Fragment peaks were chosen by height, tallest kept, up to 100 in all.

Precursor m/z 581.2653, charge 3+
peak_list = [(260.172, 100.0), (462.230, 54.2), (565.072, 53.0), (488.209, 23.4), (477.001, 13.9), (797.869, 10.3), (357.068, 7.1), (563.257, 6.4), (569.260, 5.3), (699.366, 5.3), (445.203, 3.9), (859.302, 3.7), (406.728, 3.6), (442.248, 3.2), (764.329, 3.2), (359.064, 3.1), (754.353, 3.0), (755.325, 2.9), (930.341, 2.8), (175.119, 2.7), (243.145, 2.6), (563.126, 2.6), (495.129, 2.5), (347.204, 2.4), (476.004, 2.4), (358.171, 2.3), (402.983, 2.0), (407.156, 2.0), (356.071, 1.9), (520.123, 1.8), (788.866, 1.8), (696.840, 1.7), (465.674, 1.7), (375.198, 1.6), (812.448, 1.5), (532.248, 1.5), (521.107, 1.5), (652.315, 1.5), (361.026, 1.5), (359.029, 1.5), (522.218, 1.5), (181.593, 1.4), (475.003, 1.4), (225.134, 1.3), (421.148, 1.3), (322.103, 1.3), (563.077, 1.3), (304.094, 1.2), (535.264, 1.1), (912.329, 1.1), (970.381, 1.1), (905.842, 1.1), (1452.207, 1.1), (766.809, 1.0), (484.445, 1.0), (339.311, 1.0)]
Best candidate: ITAAGGEVIADEQHDSE
Reliability: fairly high, 90%
Modifications: none
Elemental formula: C71H112N20O31
Calculated monoisotopic mass: 1740.7802 Da
Mass error: -3.5 ppm
From protein: Large ribosomal subunit protein uL15 (rpl15p, A0A060HG71)
Location: 130-146
Order not fixed by the main ion series: I1-T2, A3-V8, D11-H14
Fragment ions: b16 2+ = 797.869 | b8 = 699.366 | y7 = 859.302 | y15 2+ = 764.329 | b15 2+ = 754.353 | y15-H2O 2+ = 755.325 | y8 = 930.341 | b16-H2O 2+ = 788.866 | b14 2+ = 696.840 | y8 2+ = 465.674 | b9 = 812.448 | y9 2+ = 522.218 | y7-H2O 2+ = 421.148 | y8-H2O = 912.329

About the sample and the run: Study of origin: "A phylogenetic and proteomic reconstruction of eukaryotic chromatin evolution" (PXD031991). Experimental condition: organism: Acanthamoeba castellanii; extract: acid-extracted histones. For digestion, trypsin was used. The instrument in this experiment was Orbitrap Fusion Lumos; ions were fragmented by CID.